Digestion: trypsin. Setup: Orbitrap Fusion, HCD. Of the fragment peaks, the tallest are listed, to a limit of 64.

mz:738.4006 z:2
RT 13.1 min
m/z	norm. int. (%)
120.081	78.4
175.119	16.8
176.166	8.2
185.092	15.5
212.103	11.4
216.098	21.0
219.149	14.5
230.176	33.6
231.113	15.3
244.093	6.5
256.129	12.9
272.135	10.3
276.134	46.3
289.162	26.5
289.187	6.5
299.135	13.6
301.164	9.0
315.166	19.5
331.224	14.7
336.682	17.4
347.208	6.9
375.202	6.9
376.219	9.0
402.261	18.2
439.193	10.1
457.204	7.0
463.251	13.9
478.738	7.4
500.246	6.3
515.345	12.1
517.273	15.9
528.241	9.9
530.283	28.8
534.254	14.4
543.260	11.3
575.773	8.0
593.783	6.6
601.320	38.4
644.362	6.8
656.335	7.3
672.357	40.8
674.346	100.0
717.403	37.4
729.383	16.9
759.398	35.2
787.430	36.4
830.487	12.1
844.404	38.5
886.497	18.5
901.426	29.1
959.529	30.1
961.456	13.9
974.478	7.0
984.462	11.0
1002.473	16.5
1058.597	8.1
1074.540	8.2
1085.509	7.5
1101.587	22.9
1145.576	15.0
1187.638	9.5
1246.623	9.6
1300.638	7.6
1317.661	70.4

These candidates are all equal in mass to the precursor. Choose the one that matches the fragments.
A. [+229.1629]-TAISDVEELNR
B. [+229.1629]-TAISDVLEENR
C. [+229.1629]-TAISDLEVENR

Option: C; peptide: [+229.1629]-TAISDLEVENR. Per candidate, the matched b and y ions number 11 for A, 12 for B and 15 for C.

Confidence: very strong, 99%
Annotation:
y1	175.119
y2-NH3	272.135
y2	289.162
b1	331.224
b2	402.261
y4-NH3	500.246
b3	515.345
y4	517.273
b5	717.403
prec-H2O 2+	729.383
y6	759.398
b6	830.487
b7	959.529
y8	961.456
b8	1058.597
y9	1074.540
y10	1145.576
b9	1187.638